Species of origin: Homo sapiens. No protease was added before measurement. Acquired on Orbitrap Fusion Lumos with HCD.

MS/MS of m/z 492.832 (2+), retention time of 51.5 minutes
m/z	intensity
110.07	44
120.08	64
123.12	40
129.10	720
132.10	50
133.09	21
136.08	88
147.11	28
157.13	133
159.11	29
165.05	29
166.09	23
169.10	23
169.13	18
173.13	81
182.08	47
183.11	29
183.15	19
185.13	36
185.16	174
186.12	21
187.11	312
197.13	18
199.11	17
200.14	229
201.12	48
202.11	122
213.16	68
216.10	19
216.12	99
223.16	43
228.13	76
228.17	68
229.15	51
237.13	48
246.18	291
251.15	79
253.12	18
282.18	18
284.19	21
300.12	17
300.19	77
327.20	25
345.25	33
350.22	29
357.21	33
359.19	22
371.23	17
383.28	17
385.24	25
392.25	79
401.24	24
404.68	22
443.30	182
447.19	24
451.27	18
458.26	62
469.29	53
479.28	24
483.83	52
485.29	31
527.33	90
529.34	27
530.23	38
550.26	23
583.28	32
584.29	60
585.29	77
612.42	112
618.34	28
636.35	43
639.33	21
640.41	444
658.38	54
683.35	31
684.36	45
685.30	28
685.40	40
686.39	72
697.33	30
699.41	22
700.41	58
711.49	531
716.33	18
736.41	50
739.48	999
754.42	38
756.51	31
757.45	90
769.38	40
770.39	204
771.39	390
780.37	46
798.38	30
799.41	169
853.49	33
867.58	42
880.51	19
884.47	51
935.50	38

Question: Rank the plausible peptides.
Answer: RIISGLVKV
Match probability: 0.95

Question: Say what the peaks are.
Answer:
m/z 739.48: b7
m/z 711.49: a7
m/z 640.41: b6
m/z 246.18: y2
m/z 612.42: a6
m/z 527.33: b5
m/z 228.17: y2-H2O
m/z 483.83: p-H2O^2
m/z 229.15: y2-NH3
m/z 867.58: b8
m/z 345.25: y3
m/z 357.21: internal-SGLV
m/z 383.28: b3
m/z 371.23: internal-IISG